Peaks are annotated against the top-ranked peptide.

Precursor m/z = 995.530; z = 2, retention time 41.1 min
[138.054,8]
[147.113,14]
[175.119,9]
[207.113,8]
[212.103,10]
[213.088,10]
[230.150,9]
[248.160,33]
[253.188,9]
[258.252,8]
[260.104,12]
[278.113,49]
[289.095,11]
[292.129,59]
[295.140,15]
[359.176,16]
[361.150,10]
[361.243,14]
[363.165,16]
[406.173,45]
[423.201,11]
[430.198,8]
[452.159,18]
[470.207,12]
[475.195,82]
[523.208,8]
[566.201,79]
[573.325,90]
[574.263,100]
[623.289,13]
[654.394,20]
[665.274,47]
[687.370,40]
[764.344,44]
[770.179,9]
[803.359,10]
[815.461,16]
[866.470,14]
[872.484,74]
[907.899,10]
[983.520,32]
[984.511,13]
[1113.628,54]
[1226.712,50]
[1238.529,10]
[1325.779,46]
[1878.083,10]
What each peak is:
y1 +K: 147.113
y2 +T: 248.160
y3 +I: 361.243
y5 +PD: 573.325
y6 +N: 687.370
y7 +K: 815.461
y8 +G: 872.484
y10 +LQ: 1113.628
y11 +L: 1226.712
y12 +V: 1325.779
b2 +[Carbamyl]-AY: 278.113
b3 +Q: 406.173
b4 +C[Carbamidomethyl]: 566.201
b5 +V: 665.274
b6 +V: 764.344
y2-H2O: 230.150
y9-NH3: 983.520
y12-H2O++: 654.394
b2-H2O: 260.104
int. NP: 212.103
int. PD: 213.088
int. QC[Carbamidomethyl]: 289.095
int. YQ: 292.129
int. C[Carbamidomethyl]VV: 359.176
int. YQC[Carbamidomethyl]: 452.159
Top candidate: [Carbamyl]-AYQC[Carbamidomethyl]VVLLQGKNPDITK
Confidence: very high
Mods: carbamylation on the N-terminus and carbamidomethylation on C4; Elemental formula: C87H144N24O27S; Calculated monoisotopic mass: 1989.0353 Da; Bond coverage: 13 of 16; Species: Homo sapiens; Precursor neutral mass: 1989.045 Da

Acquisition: The material is from Homo sapiens. Sample conditions: material: lung tissue; clinical group: lung squamous cell carcinoma tumor; method: label-free LC-MS/MS, Q Exactive, basic reversed-phase fractionation; fraction: bRPLC fraction 03. For digestion, trypsin was used. Ion dissociation was performed by HCD.